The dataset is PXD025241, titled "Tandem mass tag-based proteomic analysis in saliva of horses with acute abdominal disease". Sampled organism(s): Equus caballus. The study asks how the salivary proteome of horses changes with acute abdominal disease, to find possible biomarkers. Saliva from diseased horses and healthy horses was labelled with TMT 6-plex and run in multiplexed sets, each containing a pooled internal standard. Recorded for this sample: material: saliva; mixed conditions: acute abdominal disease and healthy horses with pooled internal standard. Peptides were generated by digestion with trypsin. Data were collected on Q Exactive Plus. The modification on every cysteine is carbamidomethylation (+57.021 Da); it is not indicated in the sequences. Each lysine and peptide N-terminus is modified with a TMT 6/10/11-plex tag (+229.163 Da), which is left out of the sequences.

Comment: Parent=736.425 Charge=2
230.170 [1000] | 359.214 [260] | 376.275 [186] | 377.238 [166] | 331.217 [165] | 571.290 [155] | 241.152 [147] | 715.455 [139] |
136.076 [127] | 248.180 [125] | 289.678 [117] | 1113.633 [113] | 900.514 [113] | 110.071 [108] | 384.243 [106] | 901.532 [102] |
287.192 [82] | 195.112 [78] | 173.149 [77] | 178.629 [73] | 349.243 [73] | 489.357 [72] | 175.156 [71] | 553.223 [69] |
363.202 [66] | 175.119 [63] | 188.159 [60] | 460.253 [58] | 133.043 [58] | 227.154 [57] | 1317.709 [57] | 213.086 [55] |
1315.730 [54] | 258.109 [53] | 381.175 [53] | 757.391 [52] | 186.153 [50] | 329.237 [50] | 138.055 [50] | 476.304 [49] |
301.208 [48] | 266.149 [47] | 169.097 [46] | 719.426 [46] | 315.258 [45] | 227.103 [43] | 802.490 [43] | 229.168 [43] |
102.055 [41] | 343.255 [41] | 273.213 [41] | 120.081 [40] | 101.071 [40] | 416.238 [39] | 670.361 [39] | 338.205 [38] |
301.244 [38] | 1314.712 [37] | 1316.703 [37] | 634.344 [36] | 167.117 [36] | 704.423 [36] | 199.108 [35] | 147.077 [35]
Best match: EPDVSPELK (0.50) or EPDVSPEIK (0.50)
The I/L forms fit the peaks equally well.
Neutral mass: 1470.835 Da
Annotated peaks (top candidate):
immonium E: 102.055
tag ion: 230.170
a1: 331.217
b1: 359.214
y1: 376.275
y2: 489.357
b3: 571.290
b4: 670.361
y4: 715.455
b5: 757.391
y5: 802.490
y8: 1113.633